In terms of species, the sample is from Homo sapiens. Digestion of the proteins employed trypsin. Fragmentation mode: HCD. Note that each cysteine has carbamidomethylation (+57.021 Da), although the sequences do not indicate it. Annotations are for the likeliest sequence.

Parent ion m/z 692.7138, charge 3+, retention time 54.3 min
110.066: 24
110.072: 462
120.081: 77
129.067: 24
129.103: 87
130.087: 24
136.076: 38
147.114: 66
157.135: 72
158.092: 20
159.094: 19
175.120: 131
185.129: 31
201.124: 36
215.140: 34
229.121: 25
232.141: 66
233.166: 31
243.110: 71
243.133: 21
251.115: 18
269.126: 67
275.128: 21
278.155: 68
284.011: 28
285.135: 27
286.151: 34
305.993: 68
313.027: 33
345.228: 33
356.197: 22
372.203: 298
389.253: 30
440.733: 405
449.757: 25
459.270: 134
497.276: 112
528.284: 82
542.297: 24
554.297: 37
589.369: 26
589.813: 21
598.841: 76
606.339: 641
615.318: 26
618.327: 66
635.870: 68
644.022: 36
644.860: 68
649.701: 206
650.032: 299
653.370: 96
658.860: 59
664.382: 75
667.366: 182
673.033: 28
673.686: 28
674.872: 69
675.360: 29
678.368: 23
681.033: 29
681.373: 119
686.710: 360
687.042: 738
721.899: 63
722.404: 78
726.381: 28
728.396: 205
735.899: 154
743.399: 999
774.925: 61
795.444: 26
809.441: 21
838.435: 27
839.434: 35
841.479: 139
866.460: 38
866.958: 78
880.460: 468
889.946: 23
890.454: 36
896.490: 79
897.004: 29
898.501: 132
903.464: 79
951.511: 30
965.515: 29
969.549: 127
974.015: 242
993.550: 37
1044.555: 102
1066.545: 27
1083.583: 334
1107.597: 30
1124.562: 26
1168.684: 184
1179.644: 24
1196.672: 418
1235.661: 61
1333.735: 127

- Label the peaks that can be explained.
  175.120 is y1 | 232.141 is y2 | 345.228 is y3 | 459.270 is y4 | 606.339 is y5 | 743.399 is y6 | 372.203 is y6++ | 880.460 is y7 | 440.733 is y7++ | 993.550 is y8 | 497.276 is y8++ | 1107.597 is y9 | 554.297 is y9++ | 589.813 is y10++ | 1235.661 is y11 | 618.327 is y11++ | 674.872 is y12++ | 774.925 is y14++ | 649.701 is y17+++ | 286.151 is b2 | 528.284 is b4 | 615.318 is b5 | 728.396 is b6 | 841.479 is b7 | 898.501 is b8 | 449.757 is b8++ | 969.549 is b9 | 1083.583 is b10 | 542.297 is b10++ | 1196.672 is b11 | 598.841 is b11++ | 1333.735 is b12 | 667.366 is b12++ | 735.899 is b13++ | 809.441 is b14++ | 866.460 is b15++ | 951.511 is b17++ | 158.092 is y1-NH3 | 726.381 is y6-NH3 | 965.515 is y17-NH3++ | 269.126 is b2-NH3 | 1066.545 is b10-NH3 | 1179.644 is b11-NH3 | 658.860 is b12-NH3++ | 1168.684 is a11 | 686.710 is prec-H2O+++ | 687.042 is prec-NH3+++ | 129.067 is GA internal | 201.124 is SL internal | 215.140 is IE-CO internal | 243.110 is GAN internal | 243.133 is IE internal | 275.128 is HH internal | 285.135 is HF internal | 356.197 is IGAN internal | 110.072 is Imm-H | 120.081 is Imm-F | 650.032 is y17+++ isotope | 866.958 is b15++ isotope

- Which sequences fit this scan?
  ERIESLIGANLHHFNLGR - confident